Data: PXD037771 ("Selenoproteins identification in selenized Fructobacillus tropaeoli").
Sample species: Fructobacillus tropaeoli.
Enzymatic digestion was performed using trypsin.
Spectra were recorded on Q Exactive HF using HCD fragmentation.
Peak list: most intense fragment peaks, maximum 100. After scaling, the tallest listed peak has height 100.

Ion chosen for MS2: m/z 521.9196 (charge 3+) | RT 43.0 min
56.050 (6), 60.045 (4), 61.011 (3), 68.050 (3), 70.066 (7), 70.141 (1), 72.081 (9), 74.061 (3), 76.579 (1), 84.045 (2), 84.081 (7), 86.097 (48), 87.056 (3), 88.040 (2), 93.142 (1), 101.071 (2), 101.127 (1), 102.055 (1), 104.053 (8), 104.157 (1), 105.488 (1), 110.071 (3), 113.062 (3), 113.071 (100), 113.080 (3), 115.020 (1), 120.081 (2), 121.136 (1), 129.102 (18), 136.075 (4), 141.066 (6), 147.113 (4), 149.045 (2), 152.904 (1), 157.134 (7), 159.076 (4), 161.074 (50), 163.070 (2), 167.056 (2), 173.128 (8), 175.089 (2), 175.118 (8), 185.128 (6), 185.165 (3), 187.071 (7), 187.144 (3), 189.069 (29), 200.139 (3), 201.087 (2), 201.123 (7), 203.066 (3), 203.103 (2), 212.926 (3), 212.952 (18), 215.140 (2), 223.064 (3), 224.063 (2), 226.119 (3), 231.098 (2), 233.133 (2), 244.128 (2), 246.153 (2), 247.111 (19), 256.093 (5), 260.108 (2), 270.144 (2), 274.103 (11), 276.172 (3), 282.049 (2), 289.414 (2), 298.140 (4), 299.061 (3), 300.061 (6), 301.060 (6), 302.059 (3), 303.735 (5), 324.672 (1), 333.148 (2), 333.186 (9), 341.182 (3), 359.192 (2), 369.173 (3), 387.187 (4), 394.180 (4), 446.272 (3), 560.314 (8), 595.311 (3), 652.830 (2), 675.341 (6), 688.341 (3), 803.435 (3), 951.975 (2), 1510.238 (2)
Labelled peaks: 175.118 [y1] | 246.153 [y2] | 333.186 [y3] | 446.272 [y4] | 560.314 [y5] | 675.341 [y6] | 803.435 [y7] | 595.311 [y11++] | 652.830 [y12++] | 688.341 [y13++] | 189.069 [b2] | 260.108 [b3] | 161.074 [a2] | 256.093 [ADS-H2O internal] | 274.103 [ADS internal] | 387.187 [ADSL internal] | 60.045 [Imm-S] | 84.081 [Imm-K-NH3] | 86.097 [Imm-L/I] | 87.056 [Imm-N] | 88.040 [Imm-D] | 104.053 [Imm-M]
ID: GMADSLADKDNLSAR
Posterior probability: 99%
Also possible: none in contention
Modified residues: none
Mass error: +0.7 ppm
Intensity explained: 38%
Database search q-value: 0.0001
Neutral mass: 1562.737 Da
Order not fixed by the main ion series: G1-M2, S5-D8